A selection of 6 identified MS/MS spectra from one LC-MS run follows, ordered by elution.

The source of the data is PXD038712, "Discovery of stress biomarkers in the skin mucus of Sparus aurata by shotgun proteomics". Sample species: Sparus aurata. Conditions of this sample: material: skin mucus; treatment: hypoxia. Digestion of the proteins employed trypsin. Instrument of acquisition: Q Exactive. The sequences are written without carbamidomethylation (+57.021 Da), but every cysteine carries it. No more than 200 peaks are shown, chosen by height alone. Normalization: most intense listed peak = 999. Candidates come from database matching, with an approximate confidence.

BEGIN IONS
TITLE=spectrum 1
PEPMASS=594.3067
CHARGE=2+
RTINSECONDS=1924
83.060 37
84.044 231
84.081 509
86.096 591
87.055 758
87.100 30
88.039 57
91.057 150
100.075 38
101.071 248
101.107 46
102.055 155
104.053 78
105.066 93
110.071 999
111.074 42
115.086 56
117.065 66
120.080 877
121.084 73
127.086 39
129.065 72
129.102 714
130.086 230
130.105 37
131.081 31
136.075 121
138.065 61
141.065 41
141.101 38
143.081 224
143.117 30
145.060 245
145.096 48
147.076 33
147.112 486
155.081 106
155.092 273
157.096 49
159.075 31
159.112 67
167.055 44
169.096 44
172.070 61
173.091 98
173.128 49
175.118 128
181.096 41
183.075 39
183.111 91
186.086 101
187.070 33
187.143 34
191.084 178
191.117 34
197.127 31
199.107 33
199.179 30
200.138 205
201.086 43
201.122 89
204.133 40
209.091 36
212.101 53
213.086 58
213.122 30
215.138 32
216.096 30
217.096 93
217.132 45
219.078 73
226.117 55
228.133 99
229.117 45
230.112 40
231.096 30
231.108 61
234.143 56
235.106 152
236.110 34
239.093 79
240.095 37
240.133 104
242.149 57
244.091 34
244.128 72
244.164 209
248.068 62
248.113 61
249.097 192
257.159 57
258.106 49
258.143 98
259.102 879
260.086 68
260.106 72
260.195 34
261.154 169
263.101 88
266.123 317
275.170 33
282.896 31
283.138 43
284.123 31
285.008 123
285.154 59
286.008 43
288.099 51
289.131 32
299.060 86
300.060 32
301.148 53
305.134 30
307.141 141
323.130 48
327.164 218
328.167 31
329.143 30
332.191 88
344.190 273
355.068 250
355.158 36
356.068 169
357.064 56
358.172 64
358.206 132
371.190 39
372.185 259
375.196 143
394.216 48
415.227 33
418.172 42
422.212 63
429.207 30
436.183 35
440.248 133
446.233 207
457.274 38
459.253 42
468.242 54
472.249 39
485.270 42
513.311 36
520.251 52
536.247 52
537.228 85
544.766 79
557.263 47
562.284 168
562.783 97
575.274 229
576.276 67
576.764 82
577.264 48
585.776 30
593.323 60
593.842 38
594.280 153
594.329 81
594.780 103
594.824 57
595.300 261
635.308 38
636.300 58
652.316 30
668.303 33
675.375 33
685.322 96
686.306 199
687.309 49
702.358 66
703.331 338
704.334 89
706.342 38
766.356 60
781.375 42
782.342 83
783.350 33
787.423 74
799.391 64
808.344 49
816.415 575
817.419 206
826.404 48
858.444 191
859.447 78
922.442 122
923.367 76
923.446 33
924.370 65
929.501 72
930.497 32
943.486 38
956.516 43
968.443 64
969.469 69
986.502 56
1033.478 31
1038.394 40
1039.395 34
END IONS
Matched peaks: 259.102 b3, 87.055 imm(N), 129.102 y1-H2O, 86.096 imm(L/I), 816.415 y7, 84.081 imm(K-NH3), 147.112 y1, 703.331 y6, 344.190 a4, 372.185 b4, 101.071 imm(Q), 145.060 b2, 84.044 imm(E-H2O), 130.086 y1-NH3, 575.274 y5, 446.233 y4, 817.419 y7 M+1, 686.306 y6-NH3, 261.154 y2, 102.055 imm(E), 375.196 y3, 685.322 y6-H2O, 704.334 y6 M+1, 244.128 y2-NH3, 260.106 b3 M+1, 929.501 y8, 576.276 y5 M+1, 117.065 a2, 799.391 y7-NH3, 358.172 y3-NH3, 231.108 a3, 285.154 internal GNI, 468.242 b5-NH3, 687.309 y6-NH3 M+1, 557.263 y5-H2O, 101.107 imm(K), 485.270 b5, 371.190 internal LQE, 457.274 a5, 130.105 y1-H2O M+1, 355.158 b4-NH3, 930.497 y8 M+1, 87.100 imm(L/I) M+1, 329.143 internal QEA, 429.207 y4-NH3
Proposed sequence: SGNILQEANNK
Confidence: very high, 99%
Modifications: none | Explained intensity: 41% | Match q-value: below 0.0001 | Protein match: Coronin (CORO2A, A0A671WN44) | Protein positions: 223-233 | Species: Sparus aurata

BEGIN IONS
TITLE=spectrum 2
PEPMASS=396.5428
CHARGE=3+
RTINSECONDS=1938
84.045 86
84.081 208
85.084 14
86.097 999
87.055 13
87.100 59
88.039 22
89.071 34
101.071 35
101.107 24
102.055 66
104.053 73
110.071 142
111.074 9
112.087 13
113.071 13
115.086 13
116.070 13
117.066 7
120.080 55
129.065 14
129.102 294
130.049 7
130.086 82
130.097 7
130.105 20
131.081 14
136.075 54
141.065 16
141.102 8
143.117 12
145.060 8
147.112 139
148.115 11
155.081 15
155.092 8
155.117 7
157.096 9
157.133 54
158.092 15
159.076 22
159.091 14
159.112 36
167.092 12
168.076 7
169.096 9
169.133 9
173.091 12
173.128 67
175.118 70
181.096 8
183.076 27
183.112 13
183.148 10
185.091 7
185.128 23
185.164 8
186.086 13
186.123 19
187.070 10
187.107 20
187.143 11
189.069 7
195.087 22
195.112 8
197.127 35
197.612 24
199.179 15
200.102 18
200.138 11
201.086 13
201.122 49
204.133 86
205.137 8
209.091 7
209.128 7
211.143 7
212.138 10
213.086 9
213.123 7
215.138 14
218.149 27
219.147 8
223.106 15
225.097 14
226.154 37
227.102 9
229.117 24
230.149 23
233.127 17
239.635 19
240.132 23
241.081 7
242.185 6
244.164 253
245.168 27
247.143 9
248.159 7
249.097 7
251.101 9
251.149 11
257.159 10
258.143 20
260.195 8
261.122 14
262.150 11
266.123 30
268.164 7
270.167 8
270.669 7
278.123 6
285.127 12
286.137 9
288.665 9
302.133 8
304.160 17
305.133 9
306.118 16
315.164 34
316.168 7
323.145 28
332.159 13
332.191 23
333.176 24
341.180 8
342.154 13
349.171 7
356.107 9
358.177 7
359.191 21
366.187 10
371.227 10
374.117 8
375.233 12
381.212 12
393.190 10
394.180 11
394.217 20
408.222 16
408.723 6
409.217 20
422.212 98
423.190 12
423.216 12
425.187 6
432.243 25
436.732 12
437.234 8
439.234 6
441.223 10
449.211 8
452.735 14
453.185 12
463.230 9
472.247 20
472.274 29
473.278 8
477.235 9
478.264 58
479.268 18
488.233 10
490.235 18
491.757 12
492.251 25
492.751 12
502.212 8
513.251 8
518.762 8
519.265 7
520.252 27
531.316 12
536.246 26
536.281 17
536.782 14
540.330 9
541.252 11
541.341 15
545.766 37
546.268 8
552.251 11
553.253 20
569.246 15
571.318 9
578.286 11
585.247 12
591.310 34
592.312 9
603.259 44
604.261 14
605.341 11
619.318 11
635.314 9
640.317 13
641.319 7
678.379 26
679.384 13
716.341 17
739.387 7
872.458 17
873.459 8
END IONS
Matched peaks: 86.097 imm(L/I), 129.102 y1-H2O, 244.164 y2, 84.081 imm(K-NH3), 147.112 y1, 84.045 imm(E-H2O), 130.086 y1-NH3, 102.055 imm(E), 87.100 imm(L/I) M+1, 603.259 b5, 226.154 y2-H2O, 472.274 y4, 245.168 y2 M+1, 101.107 imm(K), 230.149 b2, 88.039 imm(D), 359.191 b3, 716.341 b6, 85.084 imm(K-NH3) M+1, 604.261 b5 M+1, 585.247 b5-H2O, 148.115 y1 M+1, 212.138 b2-H2O, 488.233 b4, 356.107 internal EED-H2O, 302.133 b5 2+, 374.117 internal EED, 341.180 b3-H2O, 502.212 internal KEED, 473.278 y4 M+1, 213.123 b2-NH3
Proposed sequence: TKEEDILDPK
Confidence: very high, 99%
Modifications: none | Explained intensity: 46% | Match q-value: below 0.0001 | Protein match: Maestro heat-like repeat family member 1 (mroh1, A0A671WT89) | Protein positions: 887-896 | Species: Sparus aurata
Likely interfering peptide: IAQGHFVVEGK (3+, m/z 395.55): 185.128 b2, 204.133 y2, 333.176 y3, 432.243 y4, 678.379 y6, 872.458 y8

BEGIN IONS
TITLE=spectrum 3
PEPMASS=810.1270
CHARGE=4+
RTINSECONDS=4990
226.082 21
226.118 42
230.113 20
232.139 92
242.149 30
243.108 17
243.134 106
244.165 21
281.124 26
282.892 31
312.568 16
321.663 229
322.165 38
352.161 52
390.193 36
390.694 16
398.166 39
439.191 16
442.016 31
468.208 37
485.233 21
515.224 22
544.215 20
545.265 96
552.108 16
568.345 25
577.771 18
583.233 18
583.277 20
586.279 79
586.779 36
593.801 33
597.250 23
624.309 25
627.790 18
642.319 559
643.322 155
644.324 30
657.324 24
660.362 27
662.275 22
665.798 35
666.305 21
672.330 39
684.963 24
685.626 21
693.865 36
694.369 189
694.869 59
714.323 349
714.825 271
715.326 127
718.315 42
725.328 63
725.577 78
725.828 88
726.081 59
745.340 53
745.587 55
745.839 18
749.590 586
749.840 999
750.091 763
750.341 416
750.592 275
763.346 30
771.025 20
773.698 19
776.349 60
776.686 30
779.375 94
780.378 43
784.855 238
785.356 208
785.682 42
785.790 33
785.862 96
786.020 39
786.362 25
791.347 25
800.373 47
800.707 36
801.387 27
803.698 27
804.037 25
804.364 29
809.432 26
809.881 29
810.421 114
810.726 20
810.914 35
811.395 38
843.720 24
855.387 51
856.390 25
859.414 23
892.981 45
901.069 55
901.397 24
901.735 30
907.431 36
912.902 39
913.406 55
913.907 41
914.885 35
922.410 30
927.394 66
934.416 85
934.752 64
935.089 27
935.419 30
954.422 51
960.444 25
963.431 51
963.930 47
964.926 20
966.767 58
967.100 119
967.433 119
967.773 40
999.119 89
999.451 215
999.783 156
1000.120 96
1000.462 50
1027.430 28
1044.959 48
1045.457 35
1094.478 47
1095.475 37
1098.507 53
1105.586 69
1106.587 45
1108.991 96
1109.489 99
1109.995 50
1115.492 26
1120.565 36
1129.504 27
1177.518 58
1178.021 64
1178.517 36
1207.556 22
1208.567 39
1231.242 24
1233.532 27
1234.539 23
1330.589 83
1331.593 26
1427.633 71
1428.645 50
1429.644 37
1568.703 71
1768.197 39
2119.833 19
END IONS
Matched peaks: 749.840 y27 4+ M+1, 750.091 y27 4+ M+2, 749.590 y27 4+, 642.319 y6, 750.341 y27 4+ M+3, 784.855 y14 2+, 321.663 y6 2+, 999.451 y27 3+ M+1, 785.356 y14 2+ M+1, 999.783 y27 3+ M+2, 643.322 y6 M+1, 967.433 y26 3+ M+2, 967.100 y26 3+ M+1, 243.134 b2, 785.862 y14 2+ M+2, 545.265 y5, 1000.120 y27 3+ M+3, 779.375 y7, 232.139 y2, 999.119 y27 3+, 725.828 y26 4+ M+2, 934.416 y25 3+, 586.279 y10 2+, 725.577 y26 4+ M+1, 1568.703 y14, 934.752 y25 3+ M+1, 725.328 y26 4+, 776.349 y14-NH3 2+, 726.081 y26 4+ M+3, 966.767 y26 3+, 800.373 y21 3+, 780.378 y7 M+1, 718.315 internal PSRDFD, 967.773 y26 3+ M+3, 398.166 internal DPGQ, 322.165 y6 2+ M+1, 468.208 internal PPTGD, 800.707 y21 3+ M+1, 907.431 y8, 390.193 y7 2+, 586.779 y10 2+ M+1, 935.419 y25 3+ M+3, 644.324 y6 M+2, 935.089 y25 3+ M+2, 624.309 y6-H2O, 786.362 y14 2+ M+3, 597.250 internal PPTGDE, 662.275 internal PGQDTY, 390.694 y7 2+ M+1
Proposed sequence: LEPPTGDELPSRDFDPGQDTYQHPPSEGR
Confidence: high, 90%
Modifications: none | Explained intensity: 58% | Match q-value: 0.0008 | Protein match: Aconitate hydratase, mitochondrial (ACO2, A0A671VX76) | Protein positions: 578-606 | Species: Sparus aurata

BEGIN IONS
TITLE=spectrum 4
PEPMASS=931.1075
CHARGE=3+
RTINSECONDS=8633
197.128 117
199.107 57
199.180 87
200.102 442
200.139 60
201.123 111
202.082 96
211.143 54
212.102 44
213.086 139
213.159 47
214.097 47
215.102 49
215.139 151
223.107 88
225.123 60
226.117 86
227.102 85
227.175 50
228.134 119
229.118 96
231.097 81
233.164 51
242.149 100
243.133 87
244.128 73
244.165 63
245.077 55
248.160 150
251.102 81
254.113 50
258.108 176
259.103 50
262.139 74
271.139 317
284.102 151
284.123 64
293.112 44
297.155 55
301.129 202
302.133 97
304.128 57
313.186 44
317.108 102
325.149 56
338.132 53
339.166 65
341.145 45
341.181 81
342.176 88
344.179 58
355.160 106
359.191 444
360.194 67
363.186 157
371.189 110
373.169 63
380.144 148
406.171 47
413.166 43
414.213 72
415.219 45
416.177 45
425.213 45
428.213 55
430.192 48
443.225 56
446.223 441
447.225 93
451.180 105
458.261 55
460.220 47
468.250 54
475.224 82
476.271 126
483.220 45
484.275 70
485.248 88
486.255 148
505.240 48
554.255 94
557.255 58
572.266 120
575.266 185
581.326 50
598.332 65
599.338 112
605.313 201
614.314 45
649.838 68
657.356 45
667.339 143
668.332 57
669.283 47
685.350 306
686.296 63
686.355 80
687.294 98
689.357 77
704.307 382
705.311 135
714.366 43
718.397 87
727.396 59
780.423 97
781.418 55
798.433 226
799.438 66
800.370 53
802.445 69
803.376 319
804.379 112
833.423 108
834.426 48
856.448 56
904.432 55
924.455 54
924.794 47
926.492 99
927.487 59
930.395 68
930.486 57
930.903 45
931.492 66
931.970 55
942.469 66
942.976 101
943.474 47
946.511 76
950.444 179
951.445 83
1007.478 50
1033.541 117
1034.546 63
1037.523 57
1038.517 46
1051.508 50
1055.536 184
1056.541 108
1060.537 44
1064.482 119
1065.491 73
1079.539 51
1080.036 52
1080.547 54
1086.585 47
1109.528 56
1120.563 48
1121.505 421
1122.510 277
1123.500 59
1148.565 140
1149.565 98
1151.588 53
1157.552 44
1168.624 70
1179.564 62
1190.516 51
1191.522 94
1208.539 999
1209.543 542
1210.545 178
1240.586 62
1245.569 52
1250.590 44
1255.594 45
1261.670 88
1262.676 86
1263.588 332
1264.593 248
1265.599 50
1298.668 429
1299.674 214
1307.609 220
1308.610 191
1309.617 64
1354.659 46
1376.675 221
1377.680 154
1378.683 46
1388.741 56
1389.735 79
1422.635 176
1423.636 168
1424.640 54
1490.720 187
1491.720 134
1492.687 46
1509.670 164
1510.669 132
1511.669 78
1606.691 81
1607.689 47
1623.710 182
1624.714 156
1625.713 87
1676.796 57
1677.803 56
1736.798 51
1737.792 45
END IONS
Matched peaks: 1208.539 y11, 1209.543 y11 M+1, 359.191 y3, 200.102 b2, 446.223 y4, 1121.505 y10, 704.307 y6, 803.376 y7, 271.139 b3, 685.350 b7, 1122.510 y10 M+1, 798.433 b8, 1307.609 y12, 1308.610 y12 M+1, 575.266 y5, 1055.536 b10, 1623.710 y15, 950.444 y8, 1210.545 y11 M+2, 258.108 internal QE, 1422.635 y13, 1423.636 y13 M+1, 1509.670 y14, 1624.714 y15 M+1, 215.139 internal EL-CO, 667.339 b7-H2O, 213.086 internal PD, 705.311 y6 M+1, 1510.669 y14 M+1, 572.266 b6, 1064.482 y9, 228.134 internal LN, 804.379 y7 M+1, 201.123 internal VE-CO, 371.189 internal LQE, 1056.541 b10 M+1, 317.108 internal NSD, 242.149 internal LQ, 926.492 b9, 302.133 internal ATE, 780.423 b8-H2O, 229.118 internal VE, 202.082 internal NS, 554.255 b6-H2O, 1191.522 y11-NH3, 447.225 y4 M+1, 342.176 b4, 1625.713 y15 M+2, 199.180 internal LL-CO, 243.133 internal EL, 951.445 y8 M+1, 341.181 y3-H2O, 231.097 internal TE, 1606.691 y15-NH3, 686.355 b7 M+1, 1511.669 y14 M+2, 262.139 y2, 244.128 y2-H2O, 1065.491 y9 M+1, 484.275 internal ELLQ, 1168.624 b11, 360.194 y3 M+1, 799.438 b8 M+1, 1309.617 y12 M+2, 284.123 internal ATE-H2O, 373.169 internal AATE, 686.296 y6-H2O, 200.139 internal LN-CO, 225.123 internal EL-H2O, 927.487 b9 M+1, 344.179 internal TEL, 557.255 y5-H2O, 1037.523 b10-H2O, 325.149 b4-NH3, 443.225 b5, 428.213 y4-H2O, 1424.640 y13 M+2, 1151.588 b11-NH3, 1736.798 y16, 227.175 internal LL, 259.103 internal SGN, 254.113 b3-NH3, 215.102 y4-NH3 2+, 430.192 internal LNSD, 406.171 internal SGNF, 1607.689 y15-NH3 M+1, 425.213 b5-H2O, 416.177 internal NSDV, 1737.792 y16 M+1, 657.356 a7, 415.219 internal ATEL
Proposed sequence: AQAATELLQELNSDVSGNFVEESPDK
Confidence: high, 90%
Modifications: none | Explained intensity: 58% | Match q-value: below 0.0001 | Protein match: NEDD8-activating enzyme E1 regulatory subunit (NAE1, A0A671TL69) | Protein positions: 85-110 | Species: Sparus aurata

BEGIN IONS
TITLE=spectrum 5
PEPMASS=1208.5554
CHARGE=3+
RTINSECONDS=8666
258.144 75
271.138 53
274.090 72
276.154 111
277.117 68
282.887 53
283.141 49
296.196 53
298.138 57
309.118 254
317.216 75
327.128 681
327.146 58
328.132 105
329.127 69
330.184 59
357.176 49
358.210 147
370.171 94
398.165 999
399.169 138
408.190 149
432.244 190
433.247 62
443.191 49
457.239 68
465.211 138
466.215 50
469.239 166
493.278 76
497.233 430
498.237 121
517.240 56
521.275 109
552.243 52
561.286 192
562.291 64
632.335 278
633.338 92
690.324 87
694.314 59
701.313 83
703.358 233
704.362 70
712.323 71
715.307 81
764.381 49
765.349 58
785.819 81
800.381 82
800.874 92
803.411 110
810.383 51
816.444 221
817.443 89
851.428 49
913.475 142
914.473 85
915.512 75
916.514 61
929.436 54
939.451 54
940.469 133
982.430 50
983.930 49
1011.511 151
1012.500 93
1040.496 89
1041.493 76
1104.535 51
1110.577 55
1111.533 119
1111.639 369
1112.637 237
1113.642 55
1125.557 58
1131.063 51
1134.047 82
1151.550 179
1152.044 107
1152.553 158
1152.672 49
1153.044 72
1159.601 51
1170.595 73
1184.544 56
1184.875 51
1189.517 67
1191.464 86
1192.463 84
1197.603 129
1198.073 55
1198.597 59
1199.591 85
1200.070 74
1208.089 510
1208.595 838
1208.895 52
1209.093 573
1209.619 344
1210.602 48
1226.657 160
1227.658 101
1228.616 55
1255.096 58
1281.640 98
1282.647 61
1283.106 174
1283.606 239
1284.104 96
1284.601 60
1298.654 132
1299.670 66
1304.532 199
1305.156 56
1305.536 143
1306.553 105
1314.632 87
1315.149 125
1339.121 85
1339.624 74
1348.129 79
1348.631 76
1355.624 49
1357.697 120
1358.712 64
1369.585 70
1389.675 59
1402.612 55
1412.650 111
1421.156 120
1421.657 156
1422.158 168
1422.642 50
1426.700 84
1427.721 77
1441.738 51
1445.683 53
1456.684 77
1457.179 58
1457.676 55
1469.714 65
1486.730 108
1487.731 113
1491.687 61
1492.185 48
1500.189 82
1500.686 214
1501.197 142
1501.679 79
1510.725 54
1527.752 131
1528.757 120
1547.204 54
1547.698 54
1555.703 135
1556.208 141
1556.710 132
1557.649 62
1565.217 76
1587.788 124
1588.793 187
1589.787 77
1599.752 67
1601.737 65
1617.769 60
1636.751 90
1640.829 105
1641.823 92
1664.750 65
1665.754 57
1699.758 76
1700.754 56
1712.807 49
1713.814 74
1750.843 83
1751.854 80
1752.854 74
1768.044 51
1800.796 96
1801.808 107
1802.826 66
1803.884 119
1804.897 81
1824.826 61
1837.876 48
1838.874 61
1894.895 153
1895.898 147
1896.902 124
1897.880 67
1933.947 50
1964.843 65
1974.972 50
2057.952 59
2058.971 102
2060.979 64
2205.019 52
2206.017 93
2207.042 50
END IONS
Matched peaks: 398.165 b4, 327.128 b3, 497.233 b5, 309.118 b3-H2O, 1283.606 y23 2+ M+1, 1500.686 y27 2+ M+1, 561.286 y5, 432.244 y4, 1283.106 y23 2+, 1422.158 y25 2+ M+2, 469.239 a5, 1421.657 y25 2+ M+1, 1011.511 y9, 1501.197 y27 2+ M+2, 1556.208 y28-NH3 2+ M+1, 399.169 b4 M+1, 1555.703 y28-NH3 2+, 940.469 y8, 1298.654 y12, 1556.710 y28-NH3 2+ M+2, 1527.752 y14, 1197.603 y11, 498.237 b5 M+1, 1421.156 y25 2+, 1528.757 y14 M+1, 1412.650 y25-NH3 2+, 803.411 y7, 328.132 b3 M+1, 1640.829 y15, 1284.104 y23 2+ M+2, 370.171 a4, 1641.823 y15 M+1, 690.324 y6, 1339.121 y24-NH3 2+, 1199.591 y11 M+2, 1426.700 y13, 1500.189 y27 2+, 1456.684 y26 2+, 317.216 y3, 258.144 internal SVA, 1339.624 y24-NH3 2+ M+1, 712.323 b7, 277.117 internal FE, 562.291 y5 M+1, 433.247 y4 M+1, 1491.687 y27-NH3 2+, 1284.601 y23 2+ M+3, 694.314 b7-H2O, 1198.597 y11 M+1, 765.349 b8-H2O, 1457.179 y26 2+ M+1, 1457.676 y26 2+ M+2, 1402.612 b26-NH3 2+, 1110.577 y10, 1510.725 y14-NH3, 1104.535 y19 2+, 764.381 y14 2+, 1492.185 y27-NH3 2+ M+1
Proposed sequence: (pyro)-QSQAVQSAFEGNEGFQEYLTQTSVAHLEEDAVK
Confidence: high, 90%
Modifications: cyclisation to pyroglutamate on the N-terminus | Explained intensity: 36% | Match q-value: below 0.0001 | Protein match: Uncharacterized LOC115591284 (LOC115591284, A0A671UTC1) | Protein positions: 1500-1532 | Species: Sparus aurata

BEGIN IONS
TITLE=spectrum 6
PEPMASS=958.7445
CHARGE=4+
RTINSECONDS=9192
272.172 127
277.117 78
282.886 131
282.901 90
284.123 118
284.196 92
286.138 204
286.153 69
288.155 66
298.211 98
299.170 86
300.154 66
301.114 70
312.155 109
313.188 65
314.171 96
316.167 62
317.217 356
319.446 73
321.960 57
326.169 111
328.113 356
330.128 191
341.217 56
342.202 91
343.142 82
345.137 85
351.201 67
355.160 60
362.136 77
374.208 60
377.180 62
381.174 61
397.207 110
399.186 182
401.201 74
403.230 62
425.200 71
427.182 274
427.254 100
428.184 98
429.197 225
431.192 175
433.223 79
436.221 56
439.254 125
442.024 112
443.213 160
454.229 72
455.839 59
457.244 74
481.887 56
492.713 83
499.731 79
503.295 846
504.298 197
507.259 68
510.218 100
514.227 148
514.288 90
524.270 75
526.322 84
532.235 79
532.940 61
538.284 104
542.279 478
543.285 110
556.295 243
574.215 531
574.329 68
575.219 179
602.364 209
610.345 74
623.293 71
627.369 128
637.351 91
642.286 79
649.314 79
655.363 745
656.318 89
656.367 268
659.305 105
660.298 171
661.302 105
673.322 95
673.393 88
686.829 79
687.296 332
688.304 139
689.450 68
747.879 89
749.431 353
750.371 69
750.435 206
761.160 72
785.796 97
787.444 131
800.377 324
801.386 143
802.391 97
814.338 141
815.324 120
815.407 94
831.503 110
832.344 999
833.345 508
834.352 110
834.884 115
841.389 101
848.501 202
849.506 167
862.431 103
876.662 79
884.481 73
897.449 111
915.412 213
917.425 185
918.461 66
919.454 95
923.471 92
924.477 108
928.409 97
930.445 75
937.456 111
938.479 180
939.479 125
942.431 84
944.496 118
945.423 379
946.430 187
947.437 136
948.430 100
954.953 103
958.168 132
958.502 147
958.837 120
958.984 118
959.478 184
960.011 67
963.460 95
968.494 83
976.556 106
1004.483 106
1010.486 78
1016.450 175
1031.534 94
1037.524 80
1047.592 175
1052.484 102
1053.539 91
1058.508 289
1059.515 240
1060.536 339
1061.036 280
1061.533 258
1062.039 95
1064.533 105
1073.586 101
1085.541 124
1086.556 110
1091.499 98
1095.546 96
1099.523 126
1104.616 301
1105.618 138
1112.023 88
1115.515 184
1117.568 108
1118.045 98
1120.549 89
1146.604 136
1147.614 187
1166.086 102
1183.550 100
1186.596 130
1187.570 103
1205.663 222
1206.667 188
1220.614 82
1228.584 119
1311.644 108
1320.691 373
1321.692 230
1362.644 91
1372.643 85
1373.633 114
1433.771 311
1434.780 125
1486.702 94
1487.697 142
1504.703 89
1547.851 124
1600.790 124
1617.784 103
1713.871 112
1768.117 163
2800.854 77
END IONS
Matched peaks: 503.295 y4, 655.363 b6, 574.215 internal PDDVM(ox), 1320.691 y12, 328.113 internal PDD, 317.217 y3, 749.431 y6, 1060.536 y19 2+, 687.296 internal PDDVM(ox)I, 1433.771 y13, 1104.616 y10, 1061.036 y19 2+ M+1, 427.182 internal PDDV, 656.367 b6 M+1, 1061.533 y19 2+ M+2, 556.295 b5, 1321.692 y12 M+1, 429.197 internal AEEV, 1205.663 y11, 602.364 y5, 750.435 y6 M+1, 286.138 internal GDL, 848.501 y7, 504.298 y4 M+1, 330.128 internal AEE, 1206.667 y11 M+1, 938.479 b9, 575.219 internal PDDVM(ox) M+1, 1047.592 y9, 431.192 internal PGEF, 660.298 internal PGEFTQ, 849.506 y7 M+1, 443.213 internal IAEE, 1487.697 b14 M+1, 688.304 internal PDDVM(ox)I M+1, 1105.618 y10 M+1, 1186.596 b11, 627.369 a6, 1434.780 y13 M+1, 439.254 internal DLLP, 939.479 b9 M+1, 1085.541 b10, 284.123 internal PGE, 326.169 internal EVP, 976.556 y8, 661.302 internal PGEFTQ M+1, 538.284 b5-H2O, 427.254 b4, 428.184 internal PDDV M+1, 298.211 b3, 314.171 internal IAE, 1062.039 y19 2+ M+3, 1486.702 b14, 637.351 b6-H2O, 342.202 internal DLL, 299.170 internal AQV, 345.137 internal DTGA, 532.235 internal PGEFT, 433.223 internal FVW, 362.136 internal DVM(ox), 301.114 internal QGD, 377.180 internal FTQ, 374.208 internal M(ox)IL
Proposed sequence: LIAEEVPGEFTQGDLLPDDVM(ox)ILDTGAQVFVWIGK
Confidence: very high, 99%
Modifications: oxidation on M21 | Explained intensity: 44% | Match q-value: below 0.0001 | Protein match: Scinderin like a (scinla, A0A671V536) | Protein positions: 630-664 | Species: Sparus aurata